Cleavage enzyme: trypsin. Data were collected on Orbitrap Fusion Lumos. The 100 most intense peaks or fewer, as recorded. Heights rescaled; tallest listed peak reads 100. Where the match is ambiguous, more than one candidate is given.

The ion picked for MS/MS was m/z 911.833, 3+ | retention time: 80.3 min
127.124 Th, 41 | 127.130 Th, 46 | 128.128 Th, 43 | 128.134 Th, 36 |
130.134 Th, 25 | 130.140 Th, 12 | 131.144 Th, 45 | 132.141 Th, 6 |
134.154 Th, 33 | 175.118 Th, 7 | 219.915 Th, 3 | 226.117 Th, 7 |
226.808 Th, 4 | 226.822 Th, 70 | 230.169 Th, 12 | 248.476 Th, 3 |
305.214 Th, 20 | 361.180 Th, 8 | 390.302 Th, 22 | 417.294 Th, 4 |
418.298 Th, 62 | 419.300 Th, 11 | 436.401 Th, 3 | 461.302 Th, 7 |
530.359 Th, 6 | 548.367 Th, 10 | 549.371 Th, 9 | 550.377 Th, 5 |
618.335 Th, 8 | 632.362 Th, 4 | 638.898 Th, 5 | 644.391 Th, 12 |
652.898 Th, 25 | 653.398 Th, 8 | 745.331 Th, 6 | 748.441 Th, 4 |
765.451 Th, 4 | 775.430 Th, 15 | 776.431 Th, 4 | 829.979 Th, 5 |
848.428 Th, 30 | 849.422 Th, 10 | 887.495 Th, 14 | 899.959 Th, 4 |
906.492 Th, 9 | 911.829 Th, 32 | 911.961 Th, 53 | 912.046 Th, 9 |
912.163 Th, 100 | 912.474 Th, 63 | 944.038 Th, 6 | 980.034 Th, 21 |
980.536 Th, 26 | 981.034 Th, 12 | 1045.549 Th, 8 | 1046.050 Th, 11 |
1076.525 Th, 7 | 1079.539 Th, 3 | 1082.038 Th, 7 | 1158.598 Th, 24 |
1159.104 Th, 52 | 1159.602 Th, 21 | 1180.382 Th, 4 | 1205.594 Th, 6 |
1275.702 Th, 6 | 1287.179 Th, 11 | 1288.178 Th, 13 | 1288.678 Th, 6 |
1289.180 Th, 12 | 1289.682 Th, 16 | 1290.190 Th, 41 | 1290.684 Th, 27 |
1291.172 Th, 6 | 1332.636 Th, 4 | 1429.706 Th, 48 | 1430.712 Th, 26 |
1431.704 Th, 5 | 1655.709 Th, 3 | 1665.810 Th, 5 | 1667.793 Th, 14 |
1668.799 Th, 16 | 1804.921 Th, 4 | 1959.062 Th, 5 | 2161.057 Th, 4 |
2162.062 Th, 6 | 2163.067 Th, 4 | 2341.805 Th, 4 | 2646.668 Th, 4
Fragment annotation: 912.163 is prec^3 M+1, 418.298 is b1, 1159.104 is y17^2 M+1, 1429.706 is y12, 127.130 is reporter ion, 131.144 is reporter ion, 128.128 is reporter ion, 127.124 is reporter ion, 128.134 is reporter ion, 134.154 is reporter ion, 911.829 is prec^3, 848.428 is y7, 980.536 is y14^2 M+1, 1430.712 is y12 M+1, 652.898 is b6^2, 130.134 is reporter ion, 1158.598 is y17^2, 390.302 is a1, 1159.602 is y17^2 M+2, 980.034 is y14^2, 305.214 is cleaved tag, 775.430 is b4, 887.495 is internal PEMPK(+304.21), 130.140 is reporter ion, 644.391 is b3, 981.034 is y14^2 M+2, 419.300 is b1 M+1, 1046.050 is y15^2 M+1, 653.398 is b6^2 M+1, 618.335 is y5, 1045.549 is y15^2, 175.118 is y1, 1076.525 is y9, 226.117 is internal PQ, 530.359 is internal PK(+304.21), 132.141 is reporter ion, 1431.704 is y12 M+2, 1959.062 is y14, 1332.636 is y11, 776.431 is b4 M+1, 765.451 is b8^2
Possible sequences:
- (+304.21)-LPEMPK(+304.21)PQQLDTEMAQLR, probability 99%
Formula: C107[13C]14H203N27[15N]4O35S2; Intensity explained: 64%; Neutral mass: 2732.477 Da; Order not fixed by the main ion series: P2-E3, P5-K6, L10-D11, T12-E13, M14-L17